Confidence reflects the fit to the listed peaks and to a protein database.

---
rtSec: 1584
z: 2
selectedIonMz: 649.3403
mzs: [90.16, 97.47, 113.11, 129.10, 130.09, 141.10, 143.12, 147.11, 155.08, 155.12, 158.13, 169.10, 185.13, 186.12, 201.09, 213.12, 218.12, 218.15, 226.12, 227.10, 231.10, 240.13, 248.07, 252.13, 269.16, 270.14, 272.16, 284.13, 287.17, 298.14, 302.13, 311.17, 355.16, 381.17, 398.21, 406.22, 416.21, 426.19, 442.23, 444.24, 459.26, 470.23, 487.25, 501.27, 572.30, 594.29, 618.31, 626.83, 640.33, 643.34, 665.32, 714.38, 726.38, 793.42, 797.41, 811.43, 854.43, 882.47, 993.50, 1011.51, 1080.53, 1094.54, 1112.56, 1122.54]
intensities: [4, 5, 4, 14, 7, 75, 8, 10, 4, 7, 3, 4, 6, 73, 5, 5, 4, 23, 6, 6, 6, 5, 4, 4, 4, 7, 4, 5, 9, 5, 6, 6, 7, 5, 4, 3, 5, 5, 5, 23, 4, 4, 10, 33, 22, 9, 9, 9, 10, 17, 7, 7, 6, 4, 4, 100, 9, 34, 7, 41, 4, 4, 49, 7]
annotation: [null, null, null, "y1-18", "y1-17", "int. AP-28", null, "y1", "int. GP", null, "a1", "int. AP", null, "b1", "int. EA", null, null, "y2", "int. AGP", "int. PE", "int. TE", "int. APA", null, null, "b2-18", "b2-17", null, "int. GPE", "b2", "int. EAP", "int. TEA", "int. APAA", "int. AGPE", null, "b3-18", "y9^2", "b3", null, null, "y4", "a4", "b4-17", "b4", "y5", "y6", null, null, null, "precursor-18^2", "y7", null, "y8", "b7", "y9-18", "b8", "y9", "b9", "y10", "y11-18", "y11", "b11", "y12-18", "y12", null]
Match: (cam)-KTEAPAAAGPEAK (tentative) / K(cam)TEAPAAAGPEAK (tentative)
Source protein: Brain acid soluble protein 1 (Basp1, Q91XV3)
Taxon: Mus musculus
Measured neutral mass: 1296.666 Da

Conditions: This sample is of Mus musculus origin. Recorded for this sample: genotype: wild type. Digestion: trypsin. Measured on Q Exactive Plus (HCD).